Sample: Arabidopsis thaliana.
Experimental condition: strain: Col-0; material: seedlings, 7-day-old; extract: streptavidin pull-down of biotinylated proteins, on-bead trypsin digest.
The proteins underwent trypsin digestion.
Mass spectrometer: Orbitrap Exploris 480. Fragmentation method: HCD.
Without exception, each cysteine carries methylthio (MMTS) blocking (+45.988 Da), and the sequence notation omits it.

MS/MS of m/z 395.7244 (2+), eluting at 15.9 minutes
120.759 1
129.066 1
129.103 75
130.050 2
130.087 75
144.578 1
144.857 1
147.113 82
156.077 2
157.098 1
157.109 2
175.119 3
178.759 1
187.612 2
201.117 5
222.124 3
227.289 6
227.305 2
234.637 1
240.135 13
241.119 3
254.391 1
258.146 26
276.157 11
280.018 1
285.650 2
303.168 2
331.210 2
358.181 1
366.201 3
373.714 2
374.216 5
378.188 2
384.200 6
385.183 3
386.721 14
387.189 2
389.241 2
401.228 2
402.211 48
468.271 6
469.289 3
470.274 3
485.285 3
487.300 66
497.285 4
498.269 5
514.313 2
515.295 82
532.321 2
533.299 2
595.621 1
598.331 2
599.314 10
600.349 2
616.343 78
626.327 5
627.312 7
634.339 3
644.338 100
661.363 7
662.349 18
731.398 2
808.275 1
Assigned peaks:
m/z 147.113: y1 +K
m/z 276.157: y2 +E
m/z 389.241: y3 +L
m/z 533.299: y5 +GS
m/z 634.339: y6 +T
m/z 402.211: b4
m/z 515.295: b5 +L
m/z 644.338: b6 +E
m/z 129.103: y1-H2O
m/z 130.087: y1-NH3
m/z 258.146: y2-H2O
m/z 384.200: b4-H2O
m/z 385.183: b4-NH3
m/z 497.285: b5-H2O
m/z 498.269: b5-NH3
m/z 626.327: b6-H2O
m/z 627.312: b6-NH3
m/z 374.216: a4
m/z 487.300: a5
m/z 616.343: a6
m/z 386.721: parent-H2O^2+
m/z 387.189: int. GSLE
Likeliest peptide: RTGSLEK (near certain)
PTMs: none
Chemical formula: C32H59N11O12
Error: -0.3 ppm
Explained intensity: 84%
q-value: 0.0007
Source protein: LIM domain-containing protein WLIM1 (WLIM1, Q94JX5)